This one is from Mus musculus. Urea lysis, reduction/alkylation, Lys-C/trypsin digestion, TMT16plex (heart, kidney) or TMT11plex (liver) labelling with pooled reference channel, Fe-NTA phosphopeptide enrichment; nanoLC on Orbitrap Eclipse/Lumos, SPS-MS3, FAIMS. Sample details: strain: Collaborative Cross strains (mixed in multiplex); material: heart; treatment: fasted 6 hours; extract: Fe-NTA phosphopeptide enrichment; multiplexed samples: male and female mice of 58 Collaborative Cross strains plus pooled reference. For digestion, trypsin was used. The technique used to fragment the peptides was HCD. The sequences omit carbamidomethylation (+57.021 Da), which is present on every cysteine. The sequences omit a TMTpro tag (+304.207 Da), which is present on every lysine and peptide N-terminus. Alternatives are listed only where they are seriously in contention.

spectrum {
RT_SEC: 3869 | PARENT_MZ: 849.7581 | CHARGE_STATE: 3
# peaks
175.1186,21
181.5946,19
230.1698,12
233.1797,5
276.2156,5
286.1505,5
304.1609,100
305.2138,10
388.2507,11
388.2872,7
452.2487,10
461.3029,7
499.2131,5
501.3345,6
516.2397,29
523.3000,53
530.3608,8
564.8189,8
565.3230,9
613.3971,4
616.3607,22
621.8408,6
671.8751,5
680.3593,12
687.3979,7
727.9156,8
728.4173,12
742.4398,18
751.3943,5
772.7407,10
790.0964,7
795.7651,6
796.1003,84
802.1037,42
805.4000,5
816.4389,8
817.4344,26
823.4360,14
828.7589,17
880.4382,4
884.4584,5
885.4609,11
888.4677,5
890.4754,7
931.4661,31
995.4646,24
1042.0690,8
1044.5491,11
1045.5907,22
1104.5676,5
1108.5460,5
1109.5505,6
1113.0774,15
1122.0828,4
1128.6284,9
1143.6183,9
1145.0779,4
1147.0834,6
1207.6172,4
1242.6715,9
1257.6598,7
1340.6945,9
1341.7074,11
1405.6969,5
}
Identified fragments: 175.12 is y1; 286.15 is y2-18; 304.16 is y2; 305.21 is whole tag; 452.25 is b1; 499.21 is y4-17; 501.33 is b2-64; 516.24 is y4; 523.30 is y6(2+); 530.36 is int(PK); 564.82 is y7-98(2+); 565.32 is y7-98(2+) M+1; 616.36 is b3-64; 621.84 is y8-98(2+); 680.36 is b3; 687.40 is b4-64; 727.92 is y10-98(2+); 728.42 is y10-98(2+) M+1; 742.44 is int(PKPD); 751.39 is b4; 816.44 is b5-64; 880.44 is b5; 885.46 is y13-98(2+); 931.47 is b6-64; 995.46 is b6; 1044.55 is b7-64; 1045.59 is y6; 1108.55 is b7; 1109.55 is b7 M+1; 1128.63 is y7-98; 1143.62 is b8-64; 1207.62 is b8; 1242.67 is y8-98; 1257.66 is b9-64
Potential peptides: {"M[+15.9949]LDAEDIVNT[+79.9663]PKPDER": "99%"}
Modified residues: oxidation on M1 and phosphorylation on T10 | Chemical formula: C93[13C]14H178N23[15N]4O39PS | Source protein: Alpha-actinin-2 (Actn2, Q9JI91) | Location: 228-243 | Taxon: Mus musculus